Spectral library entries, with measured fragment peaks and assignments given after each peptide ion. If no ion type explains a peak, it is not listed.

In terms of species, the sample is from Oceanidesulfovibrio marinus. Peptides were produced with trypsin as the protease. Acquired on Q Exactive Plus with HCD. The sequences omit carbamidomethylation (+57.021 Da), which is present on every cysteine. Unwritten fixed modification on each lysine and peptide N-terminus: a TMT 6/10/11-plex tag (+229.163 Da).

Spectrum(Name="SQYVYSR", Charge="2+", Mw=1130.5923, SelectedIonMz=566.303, data=[(112.0871,19,"immonium R-NH3"),(136.0757,60,"immonium Y"),(158.0924,29,"y1-NH3"),(175.1189,100,"y1"),(230.1700,53,"cleaved tag"),(245.1246,30,"y2-NH3"),(262.1505,7,"y2"),(289.2065,8,"a1"),(317.2021,19,"b1"),(408.1868,17,"y3-NH3"),(445.2599,22,"b2"),(557.2988,50,"precursor-H2O++"),(608.3240,50,"b3"),(679.3937,8,"a4"),(687.3441,8,"y5"),(707.3923,55,"b4"),(815.4049,9,"y6"),(870.4562,23,"b5"),(957.4843,9,"b6")])
Match confidence: 0.99

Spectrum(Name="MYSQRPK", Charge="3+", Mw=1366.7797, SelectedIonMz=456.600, data=[(112.0871,30,"immonium R-NH3"),(136.0754,27,"immonium Y"),(230.1698,100,"cleaved tag"),(237.1675,40,"y2++"),(361.2096,20,"b1"),(376.2746,74,"y1"),(448.2379,33,"b5++"),(473.3276,94,"y2"),(524.2742,22,"b2"),(611.3055,19,"b3")])
Match confidence: 0.98

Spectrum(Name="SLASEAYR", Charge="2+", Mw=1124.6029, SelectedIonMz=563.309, data=[(112.0871,9,"immonium R-NH3"),(136.0755,56,"immonium Y"),(158.0923,21,"y1-NH3"),(175.1187,100,"y1"),(230.1699,58,"cleaved tag"),(289.2069,6,"a1"),(317.2017,22,"b1"),(321.1554,29,"y2-NH3"),(338.1819,6,"y2"),(409.2187,43,"y3"),(430.2854,12,"b2"),(501.3220,21,"b3"),(554.3013,27,"precursor-H2O++"),(588.3539,16,"b4"),(689.4019,12,"a5"),(696.3300,14,"y6"),(699.3860,6,"b5-H2O"),(717.3979,57,"b5"),(788.4346,58,"b6"),(809.4161,12,"y7"),(951.4968,13,"b7")])
Match confidence: 0.99